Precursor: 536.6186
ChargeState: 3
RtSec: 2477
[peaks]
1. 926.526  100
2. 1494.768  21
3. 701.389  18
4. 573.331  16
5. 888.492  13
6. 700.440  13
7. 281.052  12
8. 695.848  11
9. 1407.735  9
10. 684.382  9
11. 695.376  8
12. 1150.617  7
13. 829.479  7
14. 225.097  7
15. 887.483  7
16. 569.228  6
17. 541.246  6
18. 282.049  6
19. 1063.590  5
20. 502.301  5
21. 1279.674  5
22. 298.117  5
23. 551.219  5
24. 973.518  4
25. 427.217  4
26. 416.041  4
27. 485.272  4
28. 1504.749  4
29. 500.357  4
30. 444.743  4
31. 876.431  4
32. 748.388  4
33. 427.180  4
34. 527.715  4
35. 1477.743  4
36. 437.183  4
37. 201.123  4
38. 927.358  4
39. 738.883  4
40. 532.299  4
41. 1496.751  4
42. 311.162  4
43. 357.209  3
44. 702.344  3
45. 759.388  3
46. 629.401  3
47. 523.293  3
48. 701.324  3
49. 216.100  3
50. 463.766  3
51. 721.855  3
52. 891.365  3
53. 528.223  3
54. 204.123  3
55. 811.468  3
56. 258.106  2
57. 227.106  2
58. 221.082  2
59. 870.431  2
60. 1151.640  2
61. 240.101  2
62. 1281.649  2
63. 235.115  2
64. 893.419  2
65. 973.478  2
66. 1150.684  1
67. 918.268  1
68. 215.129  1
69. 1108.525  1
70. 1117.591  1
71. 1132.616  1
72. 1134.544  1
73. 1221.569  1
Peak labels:
926.526,y8
1494.768,y13
700.440,y6
695.848,y12-NH3 2+
1407.735,y12
1150.617,y10
829.479,y7
225.097,int SH
1063.590,y9
1279.674,y11
500.357,y4
427.180,int PEAE
1477.743,y13-NH3
201.123,b2
738.883,y13-H2O 2+
532.299,y9 2+
629.401,y5
523.293,y9-H2O 2+
216.100,int SQ
463.766,y8 2+
528.223,b5-NH3
811.468,y7-H2O
258.106,int QE
1132.616,y10-H2O
1221.569,b11
First choice: LSQESHPEAELIVR [0.99]
PTMs: none; Share of listed intensity explained: 52%; Cleavages seen: 11 of 13; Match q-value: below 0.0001; Order not fixed by the main ion series: I12-R14

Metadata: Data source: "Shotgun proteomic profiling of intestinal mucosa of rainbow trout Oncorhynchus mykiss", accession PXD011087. Sample source (organism): Oncorhynchus mykiss. Recorded for this sample: material: posterior intestinal mucosa; treatment: mock exposure (sterile tryptic soya broth); time: 3 days post exposure; extract: FASP tryptic digest. Peptides were generated by digestion with trypsin. Instrument = TripleTOF 5600.